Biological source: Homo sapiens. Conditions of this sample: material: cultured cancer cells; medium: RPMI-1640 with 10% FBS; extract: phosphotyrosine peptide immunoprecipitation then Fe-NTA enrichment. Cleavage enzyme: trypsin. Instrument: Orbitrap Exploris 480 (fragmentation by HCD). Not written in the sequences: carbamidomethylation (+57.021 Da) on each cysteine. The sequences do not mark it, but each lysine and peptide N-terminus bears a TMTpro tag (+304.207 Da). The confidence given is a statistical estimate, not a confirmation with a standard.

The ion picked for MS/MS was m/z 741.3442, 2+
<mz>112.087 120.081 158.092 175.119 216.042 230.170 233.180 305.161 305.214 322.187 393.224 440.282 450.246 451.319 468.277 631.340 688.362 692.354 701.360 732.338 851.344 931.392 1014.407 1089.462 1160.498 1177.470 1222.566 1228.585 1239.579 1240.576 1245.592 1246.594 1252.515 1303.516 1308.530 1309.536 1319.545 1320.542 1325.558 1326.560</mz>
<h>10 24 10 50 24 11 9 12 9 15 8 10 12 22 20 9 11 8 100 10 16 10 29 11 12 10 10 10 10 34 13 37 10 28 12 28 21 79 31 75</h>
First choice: YYGY[+79.9663]TGAFR (confidence 0.99)
Mods: phosphorylation on Y4
Chemical formula: C61[13C]7H94N13[15N]2O20P
Monoisotopic mass: 1480.6713 Da
Mass error: +1.7 ppm
Backbone bonds with an ion: 8 of 8
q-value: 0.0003
Ions assigned: 175.119 y1+ | 322.187 y2+ | 393.224 y3+ | 450.246 y4+ | 851.344 y7+ | 1014.407 y8+ | 468.277 b1+ | 631.340 b2+ | 688.362 b3+ | 931.392 b4+ | 1089.462 b6+ | 1160.498 b7+ | 158.092 y1-NH3+ | 305.161 y2-NH3+ | 440.282 a1+ | 692.354 precursor-H3PO4++ | 732.338 precursor-H2O++ | 112.087 immonium R-NH3 | 120.081 immonium F | 216.042 immonium Y(ph) | 305.214 intact tag